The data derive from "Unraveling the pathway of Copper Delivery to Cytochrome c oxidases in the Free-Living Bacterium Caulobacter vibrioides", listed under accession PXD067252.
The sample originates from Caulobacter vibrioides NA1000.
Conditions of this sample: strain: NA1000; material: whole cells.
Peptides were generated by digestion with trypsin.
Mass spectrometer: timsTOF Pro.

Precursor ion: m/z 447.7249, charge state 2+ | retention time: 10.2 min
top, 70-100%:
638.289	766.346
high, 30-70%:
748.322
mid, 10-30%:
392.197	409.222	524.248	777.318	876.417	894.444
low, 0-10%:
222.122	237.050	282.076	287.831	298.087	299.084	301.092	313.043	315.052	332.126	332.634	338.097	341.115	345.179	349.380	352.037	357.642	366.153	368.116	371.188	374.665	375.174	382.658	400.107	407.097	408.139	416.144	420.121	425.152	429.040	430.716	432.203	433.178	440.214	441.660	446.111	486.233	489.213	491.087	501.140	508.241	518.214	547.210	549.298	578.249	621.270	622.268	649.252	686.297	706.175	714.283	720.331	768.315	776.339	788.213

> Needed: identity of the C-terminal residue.
Residue: arginine (R).

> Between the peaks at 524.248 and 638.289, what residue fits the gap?
The difference is 114.041, which corresponds to asparagine (N), residue mass 114.043.

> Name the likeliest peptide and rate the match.
KQNDFSR, probability 0.99

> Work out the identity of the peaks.
* 374.665 = y6-H2O++
* 392.197 = y3-NH3
* 409.222 = y3
* 486.233 = b4
* 524.248 = y4
* 621.270 = y5-NH3
* 638.289 = y5
* 720.331 = b6
* 766.346 = y6
* 894.444 = prec

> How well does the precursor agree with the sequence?
The calculated m/z comes out at 447.7250, for an error of -0.3 ppm.

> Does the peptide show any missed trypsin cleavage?
1 altogether: after K1.

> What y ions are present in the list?
y3, y4, y5 and y6.